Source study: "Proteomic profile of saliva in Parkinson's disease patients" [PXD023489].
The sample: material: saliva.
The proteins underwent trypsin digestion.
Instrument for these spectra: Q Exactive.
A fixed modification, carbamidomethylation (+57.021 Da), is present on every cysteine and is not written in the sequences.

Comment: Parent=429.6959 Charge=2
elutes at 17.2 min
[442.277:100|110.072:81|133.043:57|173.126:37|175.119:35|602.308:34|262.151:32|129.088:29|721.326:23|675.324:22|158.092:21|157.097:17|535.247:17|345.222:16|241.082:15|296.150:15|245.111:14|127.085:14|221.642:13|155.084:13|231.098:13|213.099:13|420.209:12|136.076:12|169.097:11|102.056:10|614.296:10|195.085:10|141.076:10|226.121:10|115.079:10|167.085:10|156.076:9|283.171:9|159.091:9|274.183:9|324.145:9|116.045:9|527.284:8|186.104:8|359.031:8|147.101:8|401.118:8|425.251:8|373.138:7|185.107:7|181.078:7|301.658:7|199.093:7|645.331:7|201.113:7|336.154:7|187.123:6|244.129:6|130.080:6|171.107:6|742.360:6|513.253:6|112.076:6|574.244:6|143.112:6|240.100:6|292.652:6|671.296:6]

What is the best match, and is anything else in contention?
HWGTDSR (prob. 90%)

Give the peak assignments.
110.072 [H immonium], 175.119 [y1], 262.151 [y2], 721.326 [y6], 158.092 [y1-17], 535.247 [y5], 296.150 [a2], 159.091 [W immonium], 324.145 [b2]

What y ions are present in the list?
y1, y2, y5 and y6.

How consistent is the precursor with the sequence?
Theoretical m/z 429.6963; mass error -0.9 ppm.

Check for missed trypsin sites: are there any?
No, none.